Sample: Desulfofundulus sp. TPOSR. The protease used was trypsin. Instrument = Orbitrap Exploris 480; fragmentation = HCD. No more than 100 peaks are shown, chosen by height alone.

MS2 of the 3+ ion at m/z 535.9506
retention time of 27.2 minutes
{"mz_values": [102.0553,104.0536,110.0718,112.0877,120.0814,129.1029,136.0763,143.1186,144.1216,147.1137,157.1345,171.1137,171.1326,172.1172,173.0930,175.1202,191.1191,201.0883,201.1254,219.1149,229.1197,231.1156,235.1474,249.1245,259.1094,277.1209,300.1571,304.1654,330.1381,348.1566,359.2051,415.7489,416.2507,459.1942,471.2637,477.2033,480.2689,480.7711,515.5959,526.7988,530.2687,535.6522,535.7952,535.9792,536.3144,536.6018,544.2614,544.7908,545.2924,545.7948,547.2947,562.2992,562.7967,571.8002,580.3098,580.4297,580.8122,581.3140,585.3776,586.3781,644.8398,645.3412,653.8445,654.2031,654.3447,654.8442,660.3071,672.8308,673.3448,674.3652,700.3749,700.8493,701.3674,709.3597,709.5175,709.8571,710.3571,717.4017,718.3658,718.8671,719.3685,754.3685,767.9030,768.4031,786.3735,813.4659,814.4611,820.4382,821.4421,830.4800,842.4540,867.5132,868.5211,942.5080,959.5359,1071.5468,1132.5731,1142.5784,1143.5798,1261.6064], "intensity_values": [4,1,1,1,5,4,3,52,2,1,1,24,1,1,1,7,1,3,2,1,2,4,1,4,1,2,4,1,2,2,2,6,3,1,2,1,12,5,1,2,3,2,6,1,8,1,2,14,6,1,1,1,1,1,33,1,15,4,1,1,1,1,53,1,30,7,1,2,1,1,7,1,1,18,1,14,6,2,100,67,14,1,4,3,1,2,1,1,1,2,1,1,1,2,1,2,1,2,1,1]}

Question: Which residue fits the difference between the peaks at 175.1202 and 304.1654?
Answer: The step is 129.0452; glutamate (E) has residue mass 129.0426 and matches it.

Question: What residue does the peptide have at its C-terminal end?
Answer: Arginine (R)

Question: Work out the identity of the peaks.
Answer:
102.06	imm E
112.09	imm R-NH3
120.08	imm F
143.12	a2
144.12	a2 M+1
171.11	b2
172.12	b2 M+1
173.09	internal AE-CO
175.12	y1
191.12	internal FA-CO
201.09	internal AE
201.13	internal IS
219.11	internal FA
229.12	internal VE
249.12	internal EF-CO
259.11	internal EF-H2O
277.12	internal EF
300.16	b3
304.17	y2
348.16	internal EFA
359.21	y6²⁺
415.75	y7²⁺
416.25	y7²⁺ M+1
471.26	y8-H2O²⁺
477.20	internal EFAE
480.27	y8²⁺
480.77	y8²⁺ M+1
530.27	precursor-NH3³⁺
544.79	y9²⁺
545.29	y9²⁺ M+1
545.79	y9²⁺ M+2
547.29	y4
571.80	y10-NH3²⁺
580.31	y10²⁺
580.81	y10²⁺ M+1
581.31	y10²⁺ M+2
644.84	y11-H2O²⁺
645.34	y11-H2O²⁺ M+1
653.84	y11²⁺
654.34	y11²⁺ M+1
654.84	y11²⁺ M+2
700.37	y6-NH3
709.36	y12-H2O²⁺
709.86	y12-H2O²⁺ M+1
710.36	y12-H2O²⁺ M+2
717.40	y6
718.37	y12²⁺
718.87	y12²⁺ M+1
719.37	y12²⁺ M+2
767.90	y13²⁺
768.40	y13²⁺ M+1
813.47	y7-NH3
942.51	y8-NH3
959.54	y8
1071.55	y9-NH3
1142.58	y10-NH3
1143.58	y10-NH3 M+1

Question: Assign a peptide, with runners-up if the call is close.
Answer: AVEFAEELGISRER
Conf.: confident

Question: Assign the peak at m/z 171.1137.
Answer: Assignment for m/z 171.1137: b2, i.e. the first 2 residues (AV), charge 1+.

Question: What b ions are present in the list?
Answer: b2 and b3.

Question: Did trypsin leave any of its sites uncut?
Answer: n = 1; after R12.